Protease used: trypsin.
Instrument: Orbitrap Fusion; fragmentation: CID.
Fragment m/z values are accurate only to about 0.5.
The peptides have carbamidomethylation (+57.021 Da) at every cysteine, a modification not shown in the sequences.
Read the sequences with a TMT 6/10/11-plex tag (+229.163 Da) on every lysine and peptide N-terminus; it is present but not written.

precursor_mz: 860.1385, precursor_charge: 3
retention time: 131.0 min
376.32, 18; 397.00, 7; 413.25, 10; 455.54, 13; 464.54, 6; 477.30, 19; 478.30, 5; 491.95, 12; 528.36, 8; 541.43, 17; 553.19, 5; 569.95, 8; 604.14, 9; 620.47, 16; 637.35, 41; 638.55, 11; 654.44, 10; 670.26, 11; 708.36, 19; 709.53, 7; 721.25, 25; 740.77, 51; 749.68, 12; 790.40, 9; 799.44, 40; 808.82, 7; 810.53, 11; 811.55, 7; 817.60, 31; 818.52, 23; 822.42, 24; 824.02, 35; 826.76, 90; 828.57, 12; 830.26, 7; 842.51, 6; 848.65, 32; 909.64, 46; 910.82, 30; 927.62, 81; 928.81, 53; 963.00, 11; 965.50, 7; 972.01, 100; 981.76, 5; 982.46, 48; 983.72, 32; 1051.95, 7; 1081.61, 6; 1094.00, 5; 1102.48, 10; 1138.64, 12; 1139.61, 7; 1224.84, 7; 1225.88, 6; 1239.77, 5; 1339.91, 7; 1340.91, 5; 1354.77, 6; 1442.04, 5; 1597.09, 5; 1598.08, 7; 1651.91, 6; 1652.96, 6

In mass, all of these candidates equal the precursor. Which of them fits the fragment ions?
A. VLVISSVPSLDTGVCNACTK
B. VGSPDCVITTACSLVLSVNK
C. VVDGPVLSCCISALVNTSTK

Option A. Matched ions (b and y): 23 for A, 3 for B and 3 for C.

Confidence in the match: confident, 99%
Assignments:
972.01 b17(2+)
826.76 y13(2+)
927.62 b7
928.81 b7 M+1
740.77 b13-H2O(2+)
982.46 y6
909.64 b7-H2O
637.35 y3
799.44 b14(2+)
817.60 y13-H2O(2+)
910.82 b7-H2O M+1
721.25 b12(2+)
822.42 y5
477.30 y2
708.36 y4
376.32 y1
541.43 b3
620.47 y9(2+)
491.95 y6(2+)
749.68 b13(2+)
1138.64 y8
828.57 b6
670.26 b11(2+)
963.00 y16(2+)
638.55 y3 M+1
810.53 b6-H2O
654.44 b4
1102.48 b19(2+)
604.14 b10-H2O(2+)
569.95 y8(2+)
1224.84 b10
965.50 y6-NH3
1339.91 b11
1139.61 y8 M+1
709.53 y4 M+1
811.55 b6-H2O M+1
1652.96 y13 M+1
1354.77 y10
1651.91 y13
1081.61 y7
1225.88 b10 M+1
1597.09 b14
478.30 y2 M+1
1340.91 b11 M+1